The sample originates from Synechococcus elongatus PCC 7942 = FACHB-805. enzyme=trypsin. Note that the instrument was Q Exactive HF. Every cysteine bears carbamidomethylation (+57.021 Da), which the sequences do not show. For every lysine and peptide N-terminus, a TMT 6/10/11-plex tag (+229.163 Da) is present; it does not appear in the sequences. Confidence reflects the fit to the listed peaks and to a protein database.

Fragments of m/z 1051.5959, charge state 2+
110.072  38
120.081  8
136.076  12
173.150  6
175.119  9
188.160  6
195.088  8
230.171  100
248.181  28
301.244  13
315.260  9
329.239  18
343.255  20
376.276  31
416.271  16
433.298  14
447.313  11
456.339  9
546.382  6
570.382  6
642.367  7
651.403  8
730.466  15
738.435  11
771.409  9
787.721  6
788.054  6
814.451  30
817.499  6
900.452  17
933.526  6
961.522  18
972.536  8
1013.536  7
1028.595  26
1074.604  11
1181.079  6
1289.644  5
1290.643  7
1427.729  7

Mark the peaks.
[(376.276, "y1 +K"), (433.298, "y2 +G"), (546.382, "y3 +L"), (730.466, "y5 +PS"), (817.499, "y6 +S"), (1028.595, "y8 +PN"), (343.255, "b1 +L"), (456.339, "b2 +L"), (570.382, "b3 +N"), (814.451, "b5 +ED"), (961.522, "b6 +F"), (1074.604, "b7 +I"), (416.271, "y2-NH3"), (315.260, "a1"), (933.526, "a6"), (120.081, "Imm-F"), (230.171, "intact tag")]

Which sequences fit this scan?
LLNEDFIPNSPSLGK, probability 99%
Probably mixed in: VSPEEELQGLDIGEHGMEAYSGFAK (3+), giving y2 447.313, b4 642.367, y4 651.403, y5 738.435, b5 771.409, b6 900.452, y7 972.536, b7 1013.536, y10 1289.644